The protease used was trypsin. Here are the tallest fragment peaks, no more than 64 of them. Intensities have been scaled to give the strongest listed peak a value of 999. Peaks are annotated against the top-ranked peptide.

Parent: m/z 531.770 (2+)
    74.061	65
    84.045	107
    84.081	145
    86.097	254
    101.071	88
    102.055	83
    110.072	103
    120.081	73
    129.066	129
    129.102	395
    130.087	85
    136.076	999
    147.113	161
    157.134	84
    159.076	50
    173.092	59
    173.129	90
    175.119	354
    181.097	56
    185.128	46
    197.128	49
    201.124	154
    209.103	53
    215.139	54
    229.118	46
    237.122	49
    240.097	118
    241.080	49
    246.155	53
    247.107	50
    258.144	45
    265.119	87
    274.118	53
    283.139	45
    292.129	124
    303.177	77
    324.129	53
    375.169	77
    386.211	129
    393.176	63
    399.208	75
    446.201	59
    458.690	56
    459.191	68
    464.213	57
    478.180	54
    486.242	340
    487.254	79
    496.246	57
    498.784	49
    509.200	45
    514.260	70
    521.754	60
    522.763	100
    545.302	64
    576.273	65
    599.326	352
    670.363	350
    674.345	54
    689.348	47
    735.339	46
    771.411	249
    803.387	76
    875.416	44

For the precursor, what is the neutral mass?
From (m/z − 1.00728) × 2 we get 1061.525 Da.

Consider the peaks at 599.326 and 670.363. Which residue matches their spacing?
Spacing 71.037 -> alanine (A), residue mass 71.037.

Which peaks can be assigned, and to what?
T immonium (74.06), L/I immonium (86.10), a2 (101.07), H immonium (110.07), b2 (129.07), Y immonium (136.08), internal-AI-CO (157.13), internal-TA (173.09), internal-IS-CO (173.13), y1 (175.12), internal-AI (185.13), internal-IS (201.12), internal-YT-CO (237.12), internal-YT-H2O (247.11), internal-YT (265.12), b3-H2O (274.12), b3 (292.13), b4-H2O (375.17), y7 2+ (386.21), b4 (393.18), y3 (399.21), b5-H2O (446.20), b5 (464.21), y4 (486.24), y9 2+ (496.25), precursor-H2O 2+ (522.76), y5 (599.33), y6 (670.36), y7 (771.41)

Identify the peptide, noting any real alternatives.
AGYTAISSHR
Posterior probability: 99%